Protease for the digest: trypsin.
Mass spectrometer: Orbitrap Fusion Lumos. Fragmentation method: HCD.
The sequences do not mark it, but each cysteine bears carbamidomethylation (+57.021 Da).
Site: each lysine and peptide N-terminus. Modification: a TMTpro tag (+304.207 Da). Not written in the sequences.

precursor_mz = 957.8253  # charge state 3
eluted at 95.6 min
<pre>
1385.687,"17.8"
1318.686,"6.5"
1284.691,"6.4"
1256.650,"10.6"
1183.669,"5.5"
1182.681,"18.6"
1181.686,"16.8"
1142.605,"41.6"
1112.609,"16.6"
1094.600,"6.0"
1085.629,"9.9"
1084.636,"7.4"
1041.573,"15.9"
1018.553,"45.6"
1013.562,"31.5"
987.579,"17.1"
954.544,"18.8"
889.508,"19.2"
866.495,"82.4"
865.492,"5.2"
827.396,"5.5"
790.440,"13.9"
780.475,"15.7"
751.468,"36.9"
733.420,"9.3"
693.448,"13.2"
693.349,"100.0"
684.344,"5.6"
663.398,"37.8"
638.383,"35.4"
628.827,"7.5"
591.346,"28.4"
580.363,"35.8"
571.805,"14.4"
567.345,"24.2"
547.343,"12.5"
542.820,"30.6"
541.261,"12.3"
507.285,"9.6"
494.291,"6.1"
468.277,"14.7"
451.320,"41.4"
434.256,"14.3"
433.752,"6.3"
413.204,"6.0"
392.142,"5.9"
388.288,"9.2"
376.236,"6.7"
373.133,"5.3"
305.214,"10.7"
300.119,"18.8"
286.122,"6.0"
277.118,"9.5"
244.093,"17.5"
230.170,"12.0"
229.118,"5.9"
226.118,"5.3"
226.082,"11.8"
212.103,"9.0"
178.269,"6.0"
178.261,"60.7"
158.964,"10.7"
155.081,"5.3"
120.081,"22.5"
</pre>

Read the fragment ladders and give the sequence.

Precursor m/z = 957.8253, charge = 3+, neutral mass = 2870.454 Da.

y ladder, starting at 19.018 for water plus a proton, read from the C-terminus:
y1 451.320: +432.302 = K(+304.21)
y2 580.363: +129.043 = E
y3 693.448: +113.085 = L/I
y4 780.475: +87.027 = S
y6 954.544: +174.069 = tentatively S + S
y7 1041.573: +87.029 = S
y8 1112.609: +71.036 = A
y10 1284.691: +172.082 = possibly A + T
The gap from the last y ion to the whole peptide (MH+) is 1586.77, which corresponds to a gap of unknown composition

From a start of one proton (1.007), the b ions read from the N-terminal end:
b1 468.277: +467.270 = Y with the terminal +304.21
b2 567.345: +99.068 = V
b3 638.383: +71.038 = A
b4 751.468: +113.085 = L/I
b5 866.495: +115.027 = D
b6 1013.562: +147.067 = F
b7 1142.605: +129.043 = E
b8 1256.650: +114.045 = N
b9 1385.687: +129.037 = E

Across the two ladders, b 1385.687 to the complement of y 1284.691: 202.09 = possibly A + M, or T + T

That gives YVALDFENE<202.09><172.082>AS<174.069>SLEK; these steps do not settle the rest. I and L are not distinguished.

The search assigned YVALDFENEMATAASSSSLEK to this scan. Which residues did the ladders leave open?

Gap 202.09 -> MA (202.078)
Gap 172.082 -> TA (172.085)
Gap 174.069 -> SS (174.064)
The peptide's calculated mass is 2870.450 Da.

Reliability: high, 99%
Ions assigned: 120.081 = imm F, 226.082 = internal EN-H2O, 229.118 = internal LD, 244.093 = internal EN, 277.118 = internal FE, 305.214 = tag ion, 373.133 = internal ENE, 392.142 = internal DFE, 434.256 = y5 2+, 451.320 = y1, 468.277 = b1, 567.345 = b2, 580.363 = y2, 638.383 = b3, 693.448 = y3, 751.468 = b4, 780.475 = y4, 866.495 = b5, 954.544 = y6, 1013.562 = b6, 1041.573 = y7, 1094.600 = y8-H2O, 1112.609 = y8, 1142.605 = b7, 1256.650 = b8, 1284.691 = y10, 1385.687 = b9